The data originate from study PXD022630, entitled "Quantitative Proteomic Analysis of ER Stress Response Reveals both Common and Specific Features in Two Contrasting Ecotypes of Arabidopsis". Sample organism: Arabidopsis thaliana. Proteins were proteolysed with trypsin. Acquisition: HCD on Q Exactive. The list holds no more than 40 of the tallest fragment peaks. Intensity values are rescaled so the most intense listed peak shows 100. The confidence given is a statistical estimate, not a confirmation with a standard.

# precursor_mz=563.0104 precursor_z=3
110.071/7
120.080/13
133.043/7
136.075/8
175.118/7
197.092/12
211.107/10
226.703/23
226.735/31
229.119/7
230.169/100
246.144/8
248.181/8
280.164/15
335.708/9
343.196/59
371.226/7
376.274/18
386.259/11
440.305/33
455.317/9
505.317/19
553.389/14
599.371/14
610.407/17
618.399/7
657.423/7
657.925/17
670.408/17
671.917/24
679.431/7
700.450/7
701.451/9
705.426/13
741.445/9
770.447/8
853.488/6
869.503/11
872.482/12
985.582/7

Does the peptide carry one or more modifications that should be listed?
Yes, list a TMT 6/10/11-plex tag on the N-terminus and a TMT 6/10/11-plex tag on K14.

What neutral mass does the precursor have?
It is 1686.009 Da, since (m/z − 1.00728) × 3 gives that value.

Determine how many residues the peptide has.
14 amino acid residues.

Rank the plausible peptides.
[+229.1629]-VAGAAAAAGLSLEK[+229.1629] 0.99

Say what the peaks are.
376.274 is y1, 505.317 is y2, 618.399 is y3, 705.426 is y4, 599.371 is b5, 670.408 is b6, 741.445 is b7, 869.503 is b9, 230.169 is cleaved tag

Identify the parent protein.
Glutamate decarboxylase (AT9943_LOCUS11328, A0A7G2ER20), residues 185 to 198 (not unique: other genes encoding it, 3).

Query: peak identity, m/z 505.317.
That's y2 at m/z 505.317, in other words the last 2 residues (EK), charge 1+.

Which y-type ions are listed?
y1, y2, y3 and y4.